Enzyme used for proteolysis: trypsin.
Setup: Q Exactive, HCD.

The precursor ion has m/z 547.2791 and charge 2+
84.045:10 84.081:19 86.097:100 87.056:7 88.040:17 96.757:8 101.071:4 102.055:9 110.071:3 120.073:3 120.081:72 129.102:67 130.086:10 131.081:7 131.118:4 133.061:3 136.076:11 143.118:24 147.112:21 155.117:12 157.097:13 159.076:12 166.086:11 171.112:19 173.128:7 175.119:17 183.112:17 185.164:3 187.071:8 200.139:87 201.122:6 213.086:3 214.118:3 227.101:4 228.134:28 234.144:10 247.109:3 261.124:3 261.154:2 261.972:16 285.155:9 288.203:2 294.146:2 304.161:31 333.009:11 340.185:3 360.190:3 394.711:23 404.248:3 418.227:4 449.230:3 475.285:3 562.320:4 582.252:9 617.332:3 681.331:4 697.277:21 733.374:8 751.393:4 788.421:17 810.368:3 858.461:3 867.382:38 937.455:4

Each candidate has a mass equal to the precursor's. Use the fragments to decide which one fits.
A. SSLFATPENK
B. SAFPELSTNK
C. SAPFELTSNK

Option B.

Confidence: 0.99
Matched peaks:
  84.05 imm E-H2O
  84.08 imm K-NH3
  86.10 imm L/I
  87.06 imm N
  102.06 imm E
  120.08 imm F
  129.10 y1-H2O
  130.09 y1-NH3
  131.08 a2
  147.11 y1
  159.08 b2
  261.15 y2
  340.19 internal-PEL
  394.71 y7++
  449.23 y4
  562.32 y5
  788.42 y7
Apparently also in the isolation window: NLGIDYDER, 2+, precursor 547.76. Ions: y1 175.12, b2 228.13, b3 285.16, y2 304.16, y4 582.25, y5 697.28, y7 867.38